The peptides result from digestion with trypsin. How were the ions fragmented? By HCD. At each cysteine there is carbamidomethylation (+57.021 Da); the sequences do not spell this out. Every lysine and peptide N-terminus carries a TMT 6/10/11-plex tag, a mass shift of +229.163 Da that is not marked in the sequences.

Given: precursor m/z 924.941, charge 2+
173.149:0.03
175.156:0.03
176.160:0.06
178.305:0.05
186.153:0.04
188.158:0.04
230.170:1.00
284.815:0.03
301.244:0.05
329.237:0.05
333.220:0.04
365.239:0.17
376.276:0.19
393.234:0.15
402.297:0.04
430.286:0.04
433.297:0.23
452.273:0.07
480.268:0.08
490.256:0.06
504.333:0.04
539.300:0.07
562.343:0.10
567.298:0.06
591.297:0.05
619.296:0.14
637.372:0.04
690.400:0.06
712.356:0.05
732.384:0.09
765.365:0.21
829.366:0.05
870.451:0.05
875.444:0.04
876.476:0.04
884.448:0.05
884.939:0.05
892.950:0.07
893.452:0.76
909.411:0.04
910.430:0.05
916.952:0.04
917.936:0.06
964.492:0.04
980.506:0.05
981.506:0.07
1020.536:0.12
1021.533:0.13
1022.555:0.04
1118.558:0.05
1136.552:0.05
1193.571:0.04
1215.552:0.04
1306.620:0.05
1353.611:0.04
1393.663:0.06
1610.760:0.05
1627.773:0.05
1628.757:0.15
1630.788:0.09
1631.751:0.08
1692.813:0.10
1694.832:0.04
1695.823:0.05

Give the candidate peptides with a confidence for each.
YSSM[Oxidation]DGSWQEGK
Conf.: 99%

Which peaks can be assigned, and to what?
230.170 → intact tag
365.239 → a1
376.276 → y1
393.234 → b1
433.297 → y2
452.273 → a2
480.268 → b2
539.300 → a3
562.343 → y3
567.298 → b3
690.400 → y4
765.365 → b5-CH4SO
829.366 → b5
876.476 → y5
892.950 → precursor-CH4SO 2+
909.411 → b7-CH4SO
1020.536 → y7
1021.533 → y7 isotope

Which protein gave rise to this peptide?
Sphingosine-1-phosphate lyase 1 (Sgpl1, Q8R0X7, Mus musculus), residues 133 to 144.